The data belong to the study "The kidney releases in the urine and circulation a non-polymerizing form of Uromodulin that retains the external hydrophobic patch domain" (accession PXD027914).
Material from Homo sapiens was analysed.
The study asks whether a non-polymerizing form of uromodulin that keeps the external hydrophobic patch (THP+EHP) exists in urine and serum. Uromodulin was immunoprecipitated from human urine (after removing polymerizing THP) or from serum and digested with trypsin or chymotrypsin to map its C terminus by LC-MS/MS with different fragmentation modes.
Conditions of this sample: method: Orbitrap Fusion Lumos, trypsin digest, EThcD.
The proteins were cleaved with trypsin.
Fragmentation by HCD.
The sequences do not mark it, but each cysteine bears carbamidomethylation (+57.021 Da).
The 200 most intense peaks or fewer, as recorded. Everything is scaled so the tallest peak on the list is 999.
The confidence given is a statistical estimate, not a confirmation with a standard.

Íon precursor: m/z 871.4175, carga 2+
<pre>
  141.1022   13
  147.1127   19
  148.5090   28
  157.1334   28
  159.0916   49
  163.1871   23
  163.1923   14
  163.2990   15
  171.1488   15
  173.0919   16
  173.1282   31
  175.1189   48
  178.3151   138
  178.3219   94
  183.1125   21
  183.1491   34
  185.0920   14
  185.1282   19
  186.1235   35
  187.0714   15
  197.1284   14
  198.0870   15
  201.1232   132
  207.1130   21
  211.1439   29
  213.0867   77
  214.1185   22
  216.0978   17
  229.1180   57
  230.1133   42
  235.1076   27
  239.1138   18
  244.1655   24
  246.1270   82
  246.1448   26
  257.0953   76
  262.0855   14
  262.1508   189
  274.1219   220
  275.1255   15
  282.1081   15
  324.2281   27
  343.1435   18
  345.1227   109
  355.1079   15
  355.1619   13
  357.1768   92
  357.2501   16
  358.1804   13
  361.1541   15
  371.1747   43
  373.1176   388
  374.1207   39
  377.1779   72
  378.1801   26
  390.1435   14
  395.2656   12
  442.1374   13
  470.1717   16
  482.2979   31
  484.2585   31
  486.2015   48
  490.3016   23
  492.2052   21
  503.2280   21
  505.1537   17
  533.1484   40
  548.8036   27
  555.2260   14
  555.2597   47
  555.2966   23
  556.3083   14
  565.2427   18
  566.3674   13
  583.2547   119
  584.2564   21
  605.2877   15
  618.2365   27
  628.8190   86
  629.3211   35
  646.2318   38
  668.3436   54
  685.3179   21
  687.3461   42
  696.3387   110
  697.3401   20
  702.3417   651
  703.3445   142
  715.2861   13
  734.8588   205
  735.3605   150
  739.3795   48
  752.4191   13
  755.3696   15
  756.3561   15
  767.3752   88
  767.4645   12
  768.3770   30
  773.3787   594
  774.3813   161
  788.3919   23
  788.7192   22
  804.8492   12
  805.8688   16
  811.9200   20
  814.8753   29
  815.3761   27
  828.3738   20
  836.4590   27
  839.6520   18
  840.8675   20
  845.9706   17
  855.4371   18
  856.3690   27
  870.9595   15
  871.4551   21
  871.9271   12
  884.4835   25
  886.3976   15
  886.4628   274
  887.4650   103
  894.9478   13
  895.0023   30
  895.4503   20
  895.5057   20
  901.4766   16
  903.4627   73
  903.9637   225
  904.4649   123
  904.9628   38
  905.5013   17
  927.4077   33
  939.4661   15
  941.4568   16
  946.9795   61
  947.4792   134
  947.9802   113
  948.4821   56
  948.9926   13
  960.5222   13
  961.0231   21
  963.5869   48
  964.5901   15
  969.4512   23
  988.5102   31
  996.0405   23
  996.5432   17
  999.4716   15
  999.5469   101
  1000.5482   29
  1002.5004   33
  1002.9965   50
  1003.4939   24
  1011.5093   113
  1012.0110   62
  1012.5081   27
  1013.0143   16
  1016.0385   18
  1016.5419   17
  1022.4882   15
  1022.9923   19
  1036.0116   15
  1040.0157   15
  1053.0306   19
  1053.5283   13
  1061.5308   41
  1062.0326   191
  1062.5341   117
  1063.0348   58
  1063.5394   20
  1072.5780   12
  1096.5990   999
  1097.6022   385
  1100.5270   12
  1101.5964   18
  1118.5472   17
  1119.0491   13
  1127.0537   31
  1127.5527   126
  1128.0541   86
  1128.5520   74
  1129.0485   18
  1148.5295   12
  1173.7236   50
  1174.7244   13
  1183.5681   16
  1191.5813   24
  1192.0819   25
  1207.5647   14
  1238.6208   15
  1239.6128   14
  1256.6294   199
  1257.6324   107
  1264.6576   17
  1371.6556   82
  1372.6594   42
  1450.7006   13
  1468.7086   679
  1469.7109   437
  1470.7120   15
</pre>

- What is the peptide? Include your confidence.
  LCPDCPLLAPLN[+0.9840]DSR (very strong)

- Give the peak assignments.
  157.1334 is int. LA-28, 175.1189 is y1, 183.1491 is int. PL-28, 185.0920 is int. PD-28, 185.1282 is int. LA, 201.1232 is int. LN[+0.9840]-28, 211.1439 is int. PL, 213.0867 is int. PD, 229.1180 is int. LN[+0.9840], 246.1270 is a2, 262.1508 is y2, 274.1219 is b2, 275.1255 is b2+i, 324.2281 is int. PLL, 371.1747 is b3, 373.1176 is int. CPD, 374.1207 is int. CPD+i, 377.1779 is y3, 378.1801 is y3+i, 395.2656 is int. PLLA, 470.1717 is int. PDCP, 484.2585 is int. CPLL, 486.2015 is b4, 492.2052 is y4, 533.1484 is int. CPDC, 548.8036 is y10^2, 583.2547 is int. PDCPL, 584.2564 is int. PDCPL+i, 605.2877 is y5, 618.2365 is a5, 628.8190 is y11^2, 629.3211 is y11^2+i, 646.2318 is b5, 685.3179 is y6-17, 696.3387 is int. PDCPLL, 697.3401 is int. PDCPLL+i, 702.3417 is y6, 703.3445 is y6+i, 734.8588 is y13^2, 735.3605 is y13^2+i, 755.3696 is y7-18, 756.3561 is y7-17, 773.3787 is y7, 774.3813 is y7+i, 805.8688 is y14-18^2, 814.8753 is y14^2, 815.3761 is y14^2+i, 828.3738 is a7, 856.3690 is b7, 886.4628 is y8, 887.4650 is y8+i, 941.4568 is a8, 969.4512 is b8, 999.5469 is y9, 1000.5482 is y9+i, 1022.4882 is b9-18, 1096.5990 is y10, 1097.6022 is y10+i, 1238.6208 is y11-18, 1256.6294 is y11, 1257.6324 is y11+i, 1371.6556 is y12, 1372.6594 is y12+i, 1450.7006 is y13-18, 1468.7086 is y13, 1469.7109 is y13+i, 1470.7120 is y13+2i

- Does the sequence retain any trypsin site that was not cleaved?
  None.

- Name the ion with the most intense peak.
  The peak at m/z 1096.5990 is y10: the last 10 residues (PLLAPLNDSR), charge 1+.